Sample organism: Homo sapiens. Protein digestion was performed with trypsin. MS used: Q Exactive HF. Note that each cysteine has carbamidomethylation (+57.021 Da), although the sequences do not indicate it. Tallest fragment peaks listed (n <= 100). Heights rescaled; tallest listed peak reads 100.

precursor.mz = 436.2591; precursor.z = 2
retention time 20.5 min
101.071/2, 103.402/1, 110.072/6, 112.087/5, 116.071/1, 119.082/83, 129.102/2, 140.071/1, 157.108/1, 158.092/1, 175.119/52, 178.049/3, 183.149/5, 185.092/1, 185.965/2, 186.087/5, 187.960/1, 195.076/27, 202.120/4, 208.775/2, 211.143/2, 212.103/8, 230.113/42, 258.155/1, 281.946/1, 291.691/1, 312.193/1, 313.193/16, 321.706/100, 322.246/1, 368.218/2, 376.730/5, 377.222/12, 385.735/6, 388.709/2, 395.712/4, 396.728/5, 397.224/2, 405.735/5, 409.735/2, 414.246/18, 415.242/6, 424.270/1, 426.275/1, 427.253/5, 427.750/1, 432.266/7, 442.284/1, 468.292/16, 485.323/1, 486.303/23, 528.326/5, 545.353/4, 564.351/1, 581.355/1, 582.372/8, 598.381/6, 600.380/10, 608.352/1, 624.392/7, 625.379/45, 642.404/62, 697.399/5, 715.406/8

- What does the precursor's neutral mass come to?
  Result 870.504 Da; calc: (m/z − 1.00728) × 2.

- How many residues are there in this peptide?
  Length: 7 residues.

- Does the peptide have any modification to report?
  No reportable modification.

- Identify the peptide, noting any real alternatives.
  TQPLTRR
Estimated probability: 99%

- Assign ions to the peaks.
  101.071 [immonium Q]; 112.087 [immonium R-NH3]; 157.108 [y1-H2O]; 158.092 [y1-NH3]; 175.119 [y1]; 183.149 [int PL-CO]; 202.120 [a2]; 211.143 [int PL]; 212.103 [b2-H2O]; 230.113 [b2]; 258.155 [int TR]; 312.193 [int PLT]; 313.193 [y5-NH3^2]; 321.706 [y5^2]; 376.730 [y6-H2O^2]; 377.222 [y6-NH3^2]; 385.735 [y6^2]; 415.242 [y3-NH3]; 427.253 [prec-H2O^2]; 427.750 [prec-NH3^2]; 432.266 [y3]; 468.292 [int PLTR]; 528.326 [y4-NH3]; 545.353 [y4]; 624.392 [y5-H2O]; 625.379 [y5-NH3]; 642.404 [y5]; 697.399 [b6]

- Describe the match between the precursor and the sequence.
  By calculation the m/z is 436.2591, which means an error of +0.1 ppm.

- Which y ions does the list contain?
  y1, y3, y4, y5 and y6.